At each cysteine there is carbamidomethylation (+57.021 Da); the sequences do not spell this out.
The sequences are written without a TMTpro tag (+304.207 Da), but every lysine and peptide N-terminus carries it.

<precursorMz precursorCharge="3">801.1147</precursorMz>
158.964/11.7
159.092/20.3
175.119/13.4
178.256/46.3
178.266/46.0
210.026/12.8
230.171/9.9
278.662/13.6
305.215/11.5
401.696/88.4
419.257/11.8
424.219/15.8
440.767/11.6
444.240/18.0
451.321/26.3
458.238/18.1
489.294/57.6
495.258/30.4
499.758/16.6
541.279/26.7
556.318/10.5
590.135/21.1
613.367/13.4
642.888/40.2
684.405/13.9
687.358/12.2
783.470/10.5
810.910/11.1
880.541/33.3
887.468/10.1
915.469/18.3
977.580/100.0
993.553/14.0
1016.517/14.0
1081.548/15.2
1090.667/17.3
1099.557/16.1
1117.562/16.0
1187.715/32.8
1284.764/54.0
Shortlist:
1) NHMDITTPPLPPVAPEVLR - 99%
Elemental formula: C102[13C]7H178N26[15N]2O30S
Calculated monoisotopic mass: 2400.3160 Da
Error: +2.6 ppm
Matched intensity: 63%
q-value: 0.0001
Protein's organism: Mus musculus
Measured neutral mass: 2400.322 Da
Order not fixed by the main ion series: P15-L18
Peaks accounted for:
y(9) 977.580
b(4)(2+) 401.696
y(9)(2+) 489.294
y(12) 1284.764
y(12)(2+) 642.888
y(11) 1187.715
b(5) 915.469
b(5)(2+) 458.238
y(10) 1090.667
b(6)-H2O(2+) 499.758
b(7)-H2O 1099.557
b(7) 1117.562
b(6) 1016.517
y(6) 684.405
b(2)(2+) 278.662
y(5) 613.367
y(1) 175.119
b(3) 687.358
b(1) 419.257
y(8)(2+) 440.767
tag ion 305.215
b(2) 556.318
y(7) 783.470
a(5) 887.468

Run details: organism=Mus musculus. Conditions of this sample: material: heart. Protein cleavage by trypsin. For these measurements the instrument was Orbitrap Fusion Lumos and fragmentation was done by HCD.